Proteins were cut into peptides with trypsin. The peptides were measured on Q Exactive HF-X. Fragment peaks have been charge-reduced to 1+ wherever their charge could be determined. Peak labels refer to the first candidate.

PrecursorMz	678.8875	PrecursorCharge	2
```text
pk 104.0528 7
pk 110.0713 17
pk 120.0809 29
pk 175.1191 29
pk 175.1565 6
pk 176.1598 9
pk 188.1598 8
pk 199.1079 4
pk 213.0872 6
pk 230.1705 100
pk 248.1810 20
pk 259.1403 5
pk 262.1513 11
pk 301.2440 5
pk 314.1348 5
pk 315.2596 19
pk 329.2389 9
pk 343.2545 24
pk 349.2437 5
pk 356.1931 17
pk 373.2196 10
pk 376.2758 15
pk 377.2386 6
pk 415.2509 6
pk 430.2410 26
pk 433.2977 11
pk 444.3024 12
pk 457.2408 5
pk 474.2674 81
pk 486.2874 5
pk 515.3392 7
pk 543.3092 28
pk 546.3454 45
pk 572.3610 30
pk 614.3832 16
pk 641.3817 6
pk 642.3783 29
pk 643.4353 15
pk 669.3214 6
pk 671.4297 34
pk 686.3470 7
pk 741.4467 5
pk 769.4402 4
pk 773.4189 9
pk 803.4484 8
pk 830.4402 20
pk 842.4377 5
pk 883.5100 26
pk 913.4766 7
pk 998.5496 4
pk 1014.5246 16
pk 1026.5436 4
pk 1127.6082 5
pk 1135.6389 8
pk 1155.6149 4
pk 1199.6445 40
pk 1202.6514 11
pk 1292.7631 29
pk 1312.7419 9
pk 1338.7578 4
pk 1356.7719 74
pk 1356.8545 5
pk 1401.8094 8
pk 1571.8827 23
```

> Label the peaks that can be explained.
y(1) 175.1191 | y(3) 373.2196 | y(4) 474.2674 | y(6) 686.3470 | y(8) 842.4377 | y(9) 913.4766 | y(9)^2 457.2408 | y(10) 1014.5246 | b(1) 343.2545 | b(2) 444.3024 | b(3) 515.3392 | b(4) 572.3610 | b(5) 671.4297 | b(7) 883.5100 | y(2)-17 259.1403 | y(3)-17 356.1931 | y(6)-17 669.3214 | a(1) 315.2596 | a(5) 643.4353 | precursor 1356.7719 | internal-PDT 314.1348 | whole tag 230.1705

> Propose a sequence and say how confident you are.
[TMT6plex]-LTAGVPDTPTR (0.99)

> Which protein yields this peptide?
Integrin beta-4 (ITGB4, P16144), residues 1523 to 1533.

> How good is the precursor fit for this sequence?
The mass error is -0.5 ppm, as the calculated m/z is 678.8879.